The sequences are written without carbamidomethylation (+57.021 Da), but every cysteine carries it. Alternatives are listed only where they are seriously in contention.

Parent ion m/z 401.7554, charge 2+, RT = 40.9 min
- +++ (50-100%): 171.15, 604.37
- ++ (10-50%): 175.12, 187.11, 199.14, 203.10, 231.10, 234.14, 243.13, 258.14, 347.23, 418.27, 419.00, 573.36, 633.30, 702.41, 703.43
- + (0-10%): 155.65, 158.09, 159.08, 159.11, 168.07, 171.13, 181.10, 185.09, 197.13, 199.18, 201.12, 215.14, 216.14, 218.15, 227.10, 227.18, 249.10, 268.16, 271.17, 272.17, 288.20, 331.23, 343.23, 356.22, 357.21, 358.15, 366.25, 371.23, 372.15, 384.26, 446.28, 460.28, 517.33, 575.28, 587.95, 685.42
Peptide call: VVSVALSK, 75%; alternatively VVSVAISK, 25%
Mass alone cannot separate the I and L versions.
Observed mass: 801.496 Da
Assignments under the best match: [(159.11, "internal VS-28"), (171.15, "a2"), (187.11, "internal VS"), (199.14, "b2"), (201.12, "y4-17^2+"), (216.14, "y2-18"), (234.14, "y2"), (258.14, "internal SVA"), (347.23, "y3"), (357.21, "internal VSVA"), (371.23, "internal SVAL"), (418.27, "y4"), (517.33, "y5"), (604.37, "y6"), (685.42, "y7-18"), (703.43, "y7")]
Likely also present: TELELAK/2 at m/z 402.23, with y2 218.15, b2 231.10, y3 331.23, y4 460.28, y5 573.36, y6 702.41

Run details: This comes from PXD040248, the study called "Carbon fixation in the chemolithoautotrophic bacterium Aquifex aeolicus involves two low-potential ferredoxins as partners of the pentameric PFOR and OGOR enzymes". The biological source of the sample is Aquifex aeolicus. Sample conditions: strain: VF5; material: cells; medium: SME mineral medium with H2/CO2 and thiosulfate; time: late exponential phase; extract: soluble fraction. Protease for the digest: trypsin. Note that the data were acquired on Q Exactive with HCD fragmentation.